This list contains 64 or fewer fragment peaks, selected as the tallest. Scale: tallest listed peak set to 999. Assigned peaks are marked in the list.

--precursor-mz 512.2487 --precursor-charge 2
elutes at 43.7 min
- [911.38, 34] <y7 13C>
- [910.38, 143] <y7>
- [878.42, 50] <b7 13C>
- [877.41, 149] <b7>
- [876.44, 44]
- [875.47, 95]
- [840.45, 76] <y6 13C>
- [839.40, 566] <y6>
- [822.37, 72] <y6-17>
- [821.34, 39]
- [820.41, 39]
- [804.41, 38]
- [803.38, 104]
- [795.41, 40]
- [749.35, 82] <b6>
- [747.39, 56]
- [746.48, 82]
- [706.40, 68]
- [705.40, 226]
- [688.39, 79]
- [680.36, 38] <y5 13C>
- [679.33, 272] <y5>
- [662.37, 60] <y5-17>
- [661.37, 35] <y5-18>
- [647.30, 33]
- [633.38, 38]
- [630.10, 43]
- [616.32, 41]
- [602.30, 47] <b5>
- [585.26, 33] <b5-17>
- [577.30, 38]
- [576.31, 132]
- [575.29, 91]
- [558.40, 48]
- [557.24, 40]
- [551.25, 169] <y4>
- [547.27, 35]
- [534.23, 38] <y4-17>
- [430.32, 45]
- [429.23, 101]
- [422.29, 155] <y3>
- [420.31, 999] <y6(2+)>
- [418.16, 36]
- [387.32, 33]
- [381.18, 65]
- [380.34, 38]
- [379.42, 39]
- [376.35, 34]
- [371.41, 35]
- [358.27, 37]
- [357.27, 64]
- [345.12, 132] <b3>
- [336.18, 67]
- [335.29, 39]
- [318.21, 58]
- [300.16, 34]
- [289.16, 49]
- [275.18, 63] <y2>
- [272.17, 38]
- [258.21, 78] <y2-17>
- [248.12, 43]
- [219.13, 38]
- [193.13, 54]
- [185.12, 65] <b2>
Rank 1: LAC[Carbamidomethyl]QEFQK (near certain)
PTMs: carbamidomethylation on C3
Elemental formula: C44H70N12O14S
Monoisotopic mass: 1022.4855 Da
Precursor mass error: -2.6 ppm
Share of listed intensity explained: 58%
Cleavages seen: 7 of 7
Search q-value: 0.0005

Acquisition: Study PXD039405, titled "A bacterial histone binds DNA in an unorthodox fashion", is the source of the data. The study tests whether the histone-fold protein Bd0055 is an abundant chromatin component in the predatory bacterium Bdellovibrio bacteriovorus. Label-free proteomics was done on whole cell extracts of attack-phase cells and on sucrose-gradient fractions (soluble top fraction versus nucleoid fraction) to measure protein abundance and nucleoid enrichment. This deposit holds whole cell extract runs and top-fraction runs, each in duplicate. Experimental condition: organism: Bdellovibrio bacteriovorus; material: cells; extract: sucrose gradient top fraction (soluble cytosolic proteins); method: LTQ Orbitrap Velos, CID, 120 min stepped gradient. Peptides were produced with trypsin as the protease. Fragmentation was carried out by CID. Expect fragment mass errors of up to 0.5 m/z.